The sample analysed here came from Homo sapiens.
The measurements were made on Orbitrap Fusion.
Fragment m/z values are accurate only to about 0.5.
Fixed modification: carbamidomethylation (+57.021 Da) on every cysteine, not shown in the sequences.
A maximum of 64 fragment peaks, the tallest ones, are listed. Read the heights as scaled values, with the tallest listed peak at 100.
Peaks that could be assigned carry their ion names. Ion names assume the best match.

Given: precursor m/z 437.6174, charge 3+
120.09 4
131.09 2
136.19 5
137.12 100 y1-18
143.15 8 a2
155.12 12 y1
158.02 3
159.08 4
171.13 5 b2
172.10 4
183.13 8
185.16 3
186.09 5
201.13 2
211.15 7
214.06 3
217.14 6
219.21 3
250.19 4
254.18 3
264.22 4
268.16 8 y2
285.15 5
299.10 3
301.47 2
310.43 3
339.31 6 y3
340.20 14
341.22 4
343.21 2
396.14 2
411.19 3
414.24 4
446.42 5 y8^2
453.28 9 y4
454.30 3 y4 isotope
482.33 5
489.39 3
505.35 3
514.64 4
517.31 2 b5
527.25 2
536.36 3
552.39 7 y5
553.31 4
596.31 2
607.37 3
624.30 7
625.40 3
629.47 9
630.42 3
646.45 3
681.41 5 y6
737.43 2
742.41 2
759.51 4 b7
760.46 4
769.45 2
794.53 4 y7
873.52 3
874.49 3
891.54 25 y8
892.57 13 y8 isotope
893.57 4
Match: LGLK(+8)PLEVNAIK(+8) (0.99)
Formula: C48[13C]12H107N11[15N]4O16 | Calculated mass: 1309.8304 Da | Precursor mass error: -0.0 ppm | Order not shown by the fragments: L1-G2, L3-K4